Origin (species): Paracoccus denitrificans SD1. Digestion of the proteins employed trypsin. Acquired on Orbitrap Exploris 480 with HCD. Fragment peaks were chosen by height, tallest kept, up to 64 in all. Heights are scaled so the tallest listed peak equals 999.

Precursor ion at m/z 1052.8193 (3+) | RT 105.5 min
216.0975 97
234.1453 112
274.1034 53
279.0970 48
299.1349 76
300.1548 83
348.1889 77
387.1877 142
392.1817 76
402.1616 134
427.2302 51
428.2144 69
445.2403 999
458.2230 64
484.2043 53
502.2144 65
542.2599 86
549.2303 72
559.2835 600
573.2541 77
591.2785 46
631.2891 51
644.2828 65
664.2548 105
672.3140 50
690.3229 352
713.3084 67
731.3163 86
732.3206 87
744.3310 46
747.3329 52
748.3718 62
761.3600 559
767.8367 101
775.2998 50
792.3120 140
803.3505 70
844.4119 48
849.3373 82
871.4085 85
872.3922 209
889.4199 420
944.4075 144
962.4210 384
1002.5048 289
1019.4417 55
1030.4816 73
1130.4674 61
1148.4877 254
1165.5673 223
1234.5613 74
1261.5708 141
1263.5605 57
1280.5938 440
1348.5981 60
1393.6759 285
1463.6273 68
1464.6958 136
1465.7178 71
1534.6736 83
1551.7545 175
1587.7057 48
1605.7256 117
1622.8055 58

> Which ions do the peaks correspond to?
y4 445.2403, y5 559.2835, y7 761.3600, y11 1280.5938, y8 889.4199, b9 962.4210, y6 690.3229, y9 1002.5048, y12 1393.6759, b11 1148.4877, y10 1165.5673, y8-NH3 872.3922, y14 1551.7545, b9-H2O 944.4075, internal GELS 387.1877, b12 1261.5708, b7 792.3120, b4 402.1616, y2 234.1453, b6 664.2548, b2 216.0975, y5-NH3 542.2599, y8-H2O 871.4085, internal IGE 300.1548, b15 1534.6736, b8 849.3373, y3 348.1889, internal LDY 392.1817, internal PNS 299.1349, b5 549.2303, y4-NH3 428.2144, b14 1463.6273, b11-H2O 1130.4674, b13 1348.5981, y11-NH3 1263.5605, b10 1019.4417, internal SDA 274.1034, y4-H2O 427.2302, y6-H2O 672.3140, b16-H2O 1587.7057, internal DY 279.0970, y7-NH3 744.3310

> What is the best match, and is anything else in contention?
#1 SQGEFDQGIGELSDAASALDYLQAMNPNSK: 99%